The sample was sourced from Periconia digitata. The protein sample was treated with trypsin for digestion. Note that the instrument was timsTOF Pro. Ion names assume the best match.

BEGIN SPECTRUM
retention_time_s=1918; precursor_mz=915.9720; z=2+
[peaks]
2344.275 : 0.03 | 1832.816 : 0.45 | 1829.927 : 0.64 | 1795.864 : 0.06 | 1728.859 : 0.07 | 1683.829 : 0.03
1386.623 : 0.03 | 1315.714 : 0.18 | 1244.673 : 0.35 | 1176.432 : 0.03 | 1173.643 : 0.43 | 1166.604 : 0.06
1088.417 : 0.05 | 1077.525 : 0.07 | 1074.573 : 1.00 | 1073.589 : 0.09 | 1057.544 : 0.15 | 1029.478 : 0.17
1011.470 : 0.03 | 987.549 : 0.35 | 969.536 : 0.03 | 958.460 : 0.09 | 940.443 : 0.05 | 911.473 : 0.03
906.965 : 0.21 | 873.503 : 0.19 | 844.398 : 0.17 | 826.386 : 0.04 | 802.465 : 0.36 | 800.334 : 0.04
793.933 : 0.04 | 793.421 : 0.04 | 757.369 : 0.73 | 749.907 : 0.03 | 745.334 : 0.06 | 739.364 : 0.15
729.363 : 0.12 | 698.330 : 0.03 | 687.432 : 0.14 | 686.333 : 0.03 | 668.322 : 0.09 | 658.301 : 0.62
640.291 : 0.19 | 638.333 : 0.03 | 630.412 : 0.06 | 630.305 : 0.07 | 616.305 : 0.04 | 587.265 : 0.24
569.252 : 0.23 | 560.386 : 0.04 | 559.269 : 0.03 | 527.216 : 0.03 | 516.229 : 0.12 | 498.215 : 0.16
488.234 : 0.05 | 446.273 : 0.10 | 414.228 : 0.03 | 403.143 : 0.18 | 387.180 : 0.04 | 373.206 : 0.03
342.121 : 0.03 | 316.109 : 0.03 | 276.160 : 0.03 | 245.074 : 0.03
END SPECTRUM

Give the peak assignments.
y6	630.412
y7 +G	687.432
y8 +N(deam)	802.465
y9 +A	873.503
y10 +N	987.549
y11 +S	1074.573
y12 +V	1173.643
y13 +A	1244.673
y14 +A	1315.714
y17²⁺ +ASL	793.933
b2 +DE	245.074
b3 +A	316.109
b4 +S	403.143
b5 +L	516.229
b6 +A	587.265
b7 +A	658.301
b8 +V	757.369
b9 +S	844.398
b10 +N	958.460
b11 +A	1029.478
y10-H2O	969.536
y11-NH3	1057.544
y16-NH3²⁺	749.907
b5-H2O	498.215
b6-H2O	569.252
b7-H2O	640.291
b8-H2O	739.364
b9-H2O	826.386
b10-H2O	940.443
b11-H2O	1011.470
a5	488.234
a6	559.269
a7	630.305
precursor-H2O²⁺	906.965

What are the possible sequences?
DEASLAAVSNAN(deam)GALTVVK
P(correct): 99%

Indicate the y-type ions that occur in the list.
y6, y7, y8, y9, y10, y11, y12, y13, y14 and y17.